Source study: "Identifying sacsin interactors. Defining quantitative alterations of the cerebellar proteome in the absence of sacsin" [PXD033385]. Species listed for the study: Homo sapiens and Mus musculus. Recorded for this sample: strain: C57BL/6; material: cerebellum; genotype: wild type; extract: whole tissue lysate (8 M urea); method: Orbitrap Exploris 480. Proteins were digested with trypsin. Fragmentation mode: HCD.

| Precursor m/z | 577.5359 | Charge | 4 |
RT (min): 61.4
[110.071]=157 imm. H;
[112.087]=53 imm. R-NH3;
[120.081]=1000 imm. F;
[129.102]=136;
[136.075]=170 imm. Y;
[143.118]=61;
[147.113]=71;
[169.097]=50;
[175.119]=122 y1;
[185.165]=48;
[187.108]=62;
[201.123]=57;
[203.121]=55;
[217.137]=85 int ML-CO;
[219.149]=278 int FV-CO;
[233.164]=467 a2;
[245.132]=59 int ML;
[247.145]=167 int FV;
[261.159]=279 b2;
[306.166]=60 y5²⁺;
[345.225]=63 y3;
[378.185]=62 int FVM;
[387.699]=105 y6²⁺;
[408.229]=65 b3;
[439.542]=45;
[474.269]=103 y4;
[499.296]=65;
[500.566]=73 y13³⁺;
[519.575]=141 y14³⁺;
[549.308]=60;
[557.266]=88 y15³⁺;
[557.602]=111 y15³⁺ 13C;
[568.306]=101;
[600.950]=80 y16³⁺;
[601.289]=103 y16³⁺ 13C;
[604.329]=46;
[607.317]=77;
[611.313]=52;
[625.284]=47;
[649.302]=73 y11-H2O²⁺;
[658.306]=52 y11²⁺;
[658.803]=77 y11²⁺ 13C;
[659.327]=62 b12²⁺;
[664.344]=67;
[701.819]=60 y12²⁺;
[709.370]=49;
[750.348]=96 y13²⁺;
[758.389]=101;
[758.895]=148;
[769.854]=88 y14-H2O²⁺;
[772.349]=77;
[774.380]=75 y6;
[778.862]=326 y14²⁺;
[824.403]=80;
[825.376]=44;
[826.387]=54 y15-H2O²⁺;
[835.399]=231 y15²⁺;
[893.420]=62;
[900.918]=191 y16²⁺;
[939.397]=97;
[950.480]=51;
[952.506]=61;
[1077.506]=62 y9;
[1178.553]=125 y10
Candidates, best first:
  FLFVMLGPSHTSTDYHELGR [99%]
Calculated monoisotopic mass: 2306.1154 Da; Precursor mass error: -0.4 ppm; Matched intensity: 75%; Bond coverage: 16 of 19; Observed mass: 2306.114 Da; Residues whose order the peaks leave open: F1-L2, T13-D14, L18-G19